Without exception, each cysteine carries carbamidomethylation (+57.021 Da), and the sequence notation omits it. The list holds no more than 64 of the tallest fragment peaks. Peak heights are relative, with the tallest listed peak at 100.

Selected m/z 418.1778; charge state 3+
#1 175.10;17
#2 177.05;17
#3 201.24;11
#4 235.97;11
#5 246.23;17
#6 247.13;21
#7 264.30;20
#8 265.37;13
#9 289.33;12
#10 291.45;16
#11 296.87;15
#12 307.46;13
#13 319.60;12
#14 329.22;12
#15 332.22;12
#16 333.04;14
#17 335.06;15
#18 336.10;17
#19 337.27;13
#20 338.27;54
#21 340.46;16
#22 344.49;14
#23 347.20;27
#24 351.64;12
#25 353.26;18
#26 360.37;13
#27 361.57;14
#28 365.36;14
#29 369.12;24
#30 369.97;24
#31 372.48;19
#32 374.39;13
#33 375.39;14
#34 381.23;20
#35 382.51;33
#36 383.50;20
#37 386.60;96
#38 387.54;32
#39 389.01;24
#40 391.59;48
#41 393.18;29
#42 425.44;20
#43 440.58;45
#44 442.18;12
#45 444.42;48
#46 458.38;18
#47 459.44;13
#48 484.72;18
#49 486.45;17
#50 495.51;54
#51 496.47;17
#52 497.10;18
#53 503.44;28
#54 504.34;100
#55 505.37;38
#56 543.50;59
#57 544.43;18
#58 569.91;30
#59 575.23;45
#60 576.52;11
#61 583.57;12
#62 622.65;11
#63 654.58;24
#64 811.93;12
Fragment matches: y1+ at 175.10, y2+ at 246.23, y4+ at 503.44, b5++ at 347.20, b8++ at 504.34, b5-H2O++ at 338.27, y3+ or b6++ at 375.39
Peptide matches:
* CIS[+79.9663]DHGKEAR (confidence 95%)
Modifications: phosphorylation on S3; Chemical formula: C46H78N17O20PS; Calculated mass: 1251.5067 Da; Error: +3.9 ppm; Matched intensity: 17%; Backbone bonds with an ion: 4 of 9; Stretches of unproven order: C1-H5, K7-E8

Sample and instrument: The specimen is from Oryza sativa. Instrument = LTQ Orbitrap Velos. Fragment m/z values are accurate only to about 0.5.